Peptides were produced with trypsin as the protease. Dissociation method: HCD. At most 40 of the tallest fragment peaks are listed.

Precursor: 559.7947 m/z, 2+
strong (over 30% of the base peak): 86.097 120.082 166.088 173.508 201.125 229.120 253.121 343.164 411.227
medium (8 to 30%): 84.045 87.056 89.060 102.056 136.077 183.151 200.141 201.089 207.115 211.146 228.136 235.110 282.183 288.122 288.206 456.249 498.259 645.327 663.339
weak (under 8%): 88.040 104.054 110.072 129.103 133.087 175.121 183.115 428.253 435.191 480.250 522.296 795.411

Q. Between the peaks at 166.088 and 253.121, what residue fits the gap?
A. Between the peaks lies a gap of 87.033, matching serine (S), for which the residue mass is 87.032.

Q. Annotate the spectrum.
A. 166.088: y1 +F | 253.121: y2 +S | 663.339: y6 | 229.120: b2 +DI | 343.164: b3 +N | 456.249: b4 +I | 235.110: y2-H2O | 435.191: y4-H2O | 645.327: y6-H2O | 88.040: a1 | 201.125: a2 | 428.253: a4 | 183.151: internal IP-CO | 200.141: internal IN-CO | 201.089: internal AE | 211.146: internal IP | 228.136: internal IN | 282.183: internal PIA | 288.122: internal AES | 411.227: internal PIAE | 498.259: internal PIAES | 84.045: imm(E-H2O) | 86.097: imm(L/I) | 87.056: imm(N) | 102.056: imm(E) | 120.082: imm(F)

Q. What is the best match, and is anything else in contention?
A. DINIPIAESF (99%)

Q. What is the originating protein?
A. Carbamoyl phosphate synthase arginine-specific large chain (CPA2, P03965), residues 159 to 168.

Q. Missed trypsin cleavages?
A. No, none.